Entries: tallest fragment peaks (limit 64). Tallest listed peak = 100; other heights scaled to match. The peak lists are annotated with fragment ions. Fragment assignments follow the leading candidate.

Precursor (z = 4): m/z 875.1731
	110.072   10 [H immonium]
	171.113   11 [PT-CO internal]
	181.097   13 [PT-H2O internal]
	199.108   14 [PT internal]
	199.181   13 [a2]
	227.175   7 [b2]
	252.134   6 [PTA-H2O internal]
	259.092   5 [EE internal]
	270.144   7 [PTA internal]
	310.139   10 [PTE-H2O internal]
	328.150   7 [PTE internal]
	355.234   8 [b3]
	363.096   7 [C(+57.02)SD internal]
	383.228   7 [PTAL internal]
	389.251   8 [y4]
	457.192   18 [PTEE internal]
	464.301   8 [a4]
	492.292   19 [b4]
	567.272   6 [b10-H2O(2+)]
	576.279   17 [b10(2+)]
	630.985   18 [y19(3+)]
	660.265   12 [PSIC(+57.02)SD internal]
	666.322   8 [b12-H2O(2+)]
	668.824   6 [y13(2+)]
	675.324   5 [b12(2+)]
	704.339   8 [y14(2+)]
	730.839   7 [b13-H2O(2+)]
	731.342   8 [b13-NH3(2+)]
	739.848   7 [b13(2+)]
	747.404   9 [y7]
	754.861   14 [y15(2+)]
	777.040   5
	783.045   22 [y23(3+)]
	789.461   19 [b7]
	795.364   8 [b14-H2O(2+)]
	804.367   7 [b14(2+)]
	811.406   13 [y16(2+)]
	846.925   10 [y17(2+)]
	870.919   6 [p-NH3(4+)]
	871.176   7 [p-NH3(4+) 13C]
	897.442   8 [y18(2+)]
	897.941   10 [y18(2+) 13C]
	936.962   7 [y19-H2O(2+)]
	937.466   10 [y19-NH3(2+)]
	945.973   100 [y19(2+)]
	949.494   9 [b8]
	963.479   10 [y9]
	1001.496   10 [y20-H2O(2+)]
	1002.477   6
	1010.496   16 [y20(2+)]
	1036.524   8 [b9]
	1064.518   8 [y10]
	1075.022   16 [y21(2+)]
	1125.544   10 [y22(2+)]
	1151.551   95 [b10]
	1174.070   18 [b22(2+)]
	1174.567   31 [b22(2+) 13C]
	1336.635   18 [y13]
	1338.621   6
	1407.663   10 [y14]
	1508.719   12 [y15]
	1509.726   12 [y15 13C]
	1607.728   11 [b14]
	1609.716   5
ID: LLQHPSIC(+57.02)SDPTEEPTALTAGQSTSETQEGGKK, probability 99%
Mods: carbamidomethylation on C8
Calculated monoisotopic mass: 3496.6628 Da
Precursor mass error: +0.1 ppm
Bonds covered: 22 of 32
Species: Homo sapiens
Neutral mass: 3496.663 Da

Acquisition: Sample organism: Homo sapiens. Conditions of this sample: extract: whole proteome; method: triplex SILAC (light/medium/heavy), basic reversed-phase fractionation, Q Exactive; silac mix: light DMSO, medium lenalidomide 1 uM, heavy lenalidomide 10 uM; fraction: 02. The peptides come from proteins digested with trypsin. Fragmented using HCD.